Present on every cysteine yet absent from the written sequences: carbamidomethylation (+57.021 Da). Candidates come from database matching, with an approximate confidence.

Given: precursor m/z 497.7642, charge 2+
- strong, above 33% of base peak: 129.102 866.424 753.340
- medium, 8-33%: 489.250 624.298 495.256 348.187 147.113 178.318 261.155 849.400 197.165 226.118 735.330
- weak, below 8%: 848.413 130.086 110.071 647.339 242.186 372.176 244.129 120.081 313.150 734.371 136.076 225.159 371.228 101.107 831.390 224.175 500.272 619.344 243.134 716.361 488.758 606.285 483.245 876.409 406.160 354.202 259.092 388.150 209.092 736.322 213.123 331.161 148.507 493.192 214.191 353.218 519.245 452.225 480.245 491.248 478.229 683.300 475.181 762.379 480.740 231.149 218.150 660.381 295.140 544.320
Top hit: KLEEFSNK
Probability correct: 99%
Formula: C44H71N11O15; Theoretical neutral mass: 993.5131 Da; Error: +0.7 ppm; Explained intensity: 83%; Bonds covered: 7 of 7; Observed mass: 993.514 Da
Annotation: 129.102 (y(1)-H2O), 866.424 (y(7)), 753.340 (y(6)), 489.250 (p-NH3^2), 624.298 (y(5)), 495.256 (y(4)), 348.187 (y(3)), 147.113 (y(1)), 261.155 (y(2)), 849.400 (y(7)-NH3), 735.330 (y(6)-H2O), 848.413 (b(7)), 130.086 (y(1)-NH3), 647.339 (b(5)), 242.186 (b(2)), 372.176 (int. LEE), 244.129 (y(2)-NH3), 120.081 (imm(F)), 734.371 (b(6)), 225.159 (b(2)-NH3), 371.228 (b(3)), 101.107 (a(1)), 831.390 (b(7)-NH3), 224.175 (b(2)-H2O), 500.272 (b(4)), 619.344 (a(5)), 243.134 (int. LE), 716.361 (b(6)-H2O), 488.758 (p-H2O^2), 606.285 (y(5)-H2O), 483.245 (b(4)-NH3), 406.160 (int. EEF), 354.202 (b(3)-NH3), 259.092 (int. EE), 388.150 (int. EEF-H2O), 331.161 (y(3)-NH3), 493.192 (int. EEFS), 214.191 (a(2)), 353.218 (b(3)-H2O), 519.245 (int. LEEF), 478.229 (y(4)-NH3)

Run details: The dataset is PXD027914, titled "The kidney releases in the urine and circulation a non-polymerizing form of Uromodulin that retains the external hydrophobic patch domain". Proteins were subjected to digestion with trypsin. Fragmentation by HCD.